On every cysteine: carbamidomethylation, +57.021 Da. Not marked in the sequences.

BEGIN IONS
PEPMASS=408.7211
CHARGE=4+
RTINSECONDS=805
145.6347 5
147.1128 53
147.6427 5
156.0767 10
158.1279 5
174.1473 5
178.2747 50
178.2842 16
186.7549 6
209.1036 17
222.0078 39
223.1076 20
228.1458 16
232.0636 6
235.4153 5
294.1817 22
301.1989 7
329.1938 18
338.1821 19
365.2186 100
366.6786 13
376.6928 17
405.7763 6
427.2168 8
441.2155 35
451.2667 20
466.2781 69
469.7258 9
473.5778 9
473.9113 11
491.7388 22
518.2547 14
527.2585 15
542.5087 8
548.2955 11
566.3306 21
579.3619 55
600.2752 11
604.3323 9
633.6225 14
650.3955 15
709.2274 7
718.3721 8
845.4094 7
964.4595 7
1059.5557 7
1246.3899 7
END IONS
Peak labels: y1 (147.1128), y3 (466.2781), y4 (579.3619), y5 (650.3955), b2 (209.1036), b7 2+ (376.6928), b8 2+ (441.2155), b9 2+ (491.7388), b10 2+ (527.2585), b9-H2O (964.4595), b10-H2O 2+ (518.2547)
Candidate peptides:
1) HAAQRSTETALYRK	99%
PTMs: none
Formula: C69H114N24O22
Monoisotopic mass: 1630.8540 Da
Error: +0.8 ppm
Protein match: Peptidyl-prolyl cis-trans isomerase FKBP8 (FKBP8, Q14318)
Residues: 353-366
Neutral mass: 1630.855 Da
Stretches of unproven order: H1-A2, A3-T7, Y12-R13

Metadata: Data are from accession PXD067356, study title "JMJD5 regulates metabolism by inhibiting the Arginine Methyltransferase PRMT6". The study's record names Homo sapiens and Mus musculus. Recorded for this sample: genotype: JMJD5 wild type. Digestion protease: trypsin. Setup: Orbitrap Fusion Lumos, HCD.